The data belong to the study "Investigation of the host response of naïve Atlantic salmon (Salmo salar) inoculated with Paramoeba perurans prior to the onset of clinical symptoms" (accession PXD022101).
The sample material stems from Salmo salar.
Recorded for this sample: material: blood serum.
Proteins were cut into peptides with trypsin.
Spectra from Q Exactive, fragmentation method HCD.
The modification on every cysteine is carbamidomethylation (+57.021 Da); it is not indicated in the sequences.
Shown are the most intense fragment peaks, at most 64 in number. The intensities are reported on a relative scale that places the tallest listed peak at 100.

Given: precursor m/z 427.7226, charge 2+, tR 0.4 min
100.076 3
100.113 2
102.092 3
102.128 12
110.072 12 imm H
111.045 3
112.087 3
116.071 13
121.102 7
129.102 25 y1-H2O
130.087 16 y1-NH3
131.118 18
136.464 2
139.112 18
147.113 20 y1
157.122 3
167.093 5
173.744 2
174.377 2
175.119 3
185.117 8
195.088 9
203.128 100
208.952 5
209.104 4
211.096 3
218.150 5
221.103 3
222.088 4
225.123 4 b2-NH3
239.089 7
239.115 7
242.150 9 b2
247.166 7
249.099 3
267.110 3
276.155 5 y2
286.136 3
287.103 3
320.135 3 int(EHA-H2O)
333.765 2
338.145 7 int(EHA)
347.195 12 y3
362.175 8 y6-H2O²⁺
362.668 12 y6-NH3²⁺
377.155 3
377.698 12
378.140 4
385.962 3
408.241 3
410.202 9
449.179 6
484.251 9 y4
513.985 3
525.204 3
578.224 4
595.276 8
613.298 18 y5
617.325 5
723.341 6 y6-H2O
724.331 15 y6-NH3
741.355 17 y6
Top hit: IQEHAEK
P(correct): 99%
Also possible: none in contention
Mods: none
Formula: C36H59N11O13
Calculated mass: 853.4294 Da
Share of listed intensity explained: 37%
Cleavages seen: 6 of 6
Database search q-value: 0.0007
Protein: Type-4 ice-structuring protein LS-12 (AFP4, B5XDA4)
Position in protein: 72-78
Protein's organism: Salmo salar
Neutral mass: 853.431 Da
Order not fixed by the main ion series: none